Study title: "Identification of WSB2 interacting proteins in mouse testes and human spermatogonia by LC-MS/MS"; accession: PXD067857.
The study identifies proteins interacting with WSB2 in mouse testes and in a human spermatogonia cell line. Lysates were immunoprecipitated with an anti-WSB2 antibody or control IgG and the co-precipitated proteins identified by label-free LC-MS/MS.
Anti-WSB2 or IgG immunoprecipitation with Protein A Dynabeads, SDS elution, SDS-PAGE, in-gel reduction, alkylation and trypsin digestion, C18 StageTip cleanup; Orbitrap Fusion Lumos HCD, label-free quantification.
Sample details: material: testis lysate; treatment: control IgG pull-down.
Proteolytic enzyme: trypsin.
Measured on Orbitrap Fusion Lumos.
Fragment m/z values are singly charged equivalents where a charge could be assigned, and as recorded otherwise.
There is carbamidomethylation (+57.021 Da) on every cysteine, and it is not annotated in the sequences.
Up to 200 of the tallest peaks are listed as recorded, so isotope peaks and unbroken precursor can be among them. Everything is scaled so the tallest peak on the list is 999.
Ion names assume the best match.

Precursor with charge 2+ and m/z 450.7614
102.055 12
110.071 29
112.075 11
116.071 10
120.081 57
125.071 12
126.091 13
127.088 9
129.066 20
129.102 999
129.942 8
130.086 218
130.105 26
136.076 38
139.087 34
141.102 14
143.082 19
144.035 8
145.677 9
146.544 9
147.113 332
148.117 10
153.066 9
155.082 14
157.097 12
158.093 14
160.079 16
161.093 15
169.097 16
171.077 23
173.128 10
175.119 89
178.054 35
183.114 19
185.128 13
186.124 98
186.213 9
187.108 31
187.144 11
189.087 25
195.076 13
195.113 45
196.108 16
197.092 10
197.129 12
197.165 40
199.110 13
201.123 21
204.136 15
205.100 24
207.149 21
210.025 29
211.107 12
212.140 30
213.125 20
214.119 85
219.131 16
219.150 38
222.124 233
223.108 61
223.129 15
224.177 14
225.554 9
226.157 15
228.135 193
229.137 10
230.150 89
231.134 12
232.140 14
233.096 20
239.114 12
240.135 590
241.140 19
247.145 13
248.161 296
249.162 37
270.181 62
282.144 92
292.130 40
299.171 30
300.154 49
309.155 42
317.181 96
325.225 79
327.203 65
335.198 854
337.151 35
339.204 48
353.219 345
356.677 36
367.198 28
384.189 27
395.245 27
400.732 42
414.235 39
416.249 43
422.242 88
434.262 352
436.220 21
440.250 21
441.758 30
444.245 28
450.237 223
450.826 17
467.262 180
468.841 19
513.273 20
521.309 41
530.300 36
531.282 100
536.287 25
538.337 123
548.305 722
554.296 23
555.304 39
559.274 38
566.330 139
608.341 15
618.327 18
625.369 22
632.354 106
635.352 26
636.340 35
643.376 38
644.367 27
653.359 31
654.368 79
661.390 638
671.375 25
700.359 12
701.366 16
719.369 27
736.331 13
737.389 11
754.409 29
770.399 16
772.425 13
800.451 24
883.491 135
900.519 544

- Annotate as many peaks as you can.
  y1 +K (147.113), y2 +T (248.161), y4 +VS (434.262), y5 +N (548.305), y6 +L (661.390), y7^2 +K (395.245), b2 +[Gln->pyro-Glu]-QK (240.135), b3 +L (353.219), b4 +N (467.262), b5 +V (566.330), b6 +S (653.359), b7 +T (754.409), y1-H2O (129.102), y1-NH3 (130.086), y2-H2O (230.150), y2-NH3 (231.134), y3-H2O (317.181), y4-H2O (416.249), y5-NH3 (531.282), y6-H2O (643.376), y6-NH3 (644.367), b2-H2O (222.124), b2-NH3 (223.108), b6-H2O (635.352), b6-NH3 (636.340), b7-NH3 (737.389), a2 (212.140), a3 (325.225), a5 (538.337), a6 (625.369), precursor-H2O^2 (441.758), precursor (900.519), internal ST-CO (161.093), internal VS-H2O (169.097), internal ST-H2O (171.077), internal NV-CO (186.124), internal VS (187.108), internal ST (189.087), internal NV (214.119), internal LN (228.135), internal LNV (327.203), internal LNVS (414.235), y1-H2O M+1 (130.105), y1 M+1 (148.117), b2-H2O M+1 (223.129), internal LN M+1 (229.137), b2 M+1 (241.140), y2 M+1 (249.162)

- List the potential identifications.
  [Gln->pyro-Glu]-QKLNVSTK - 99%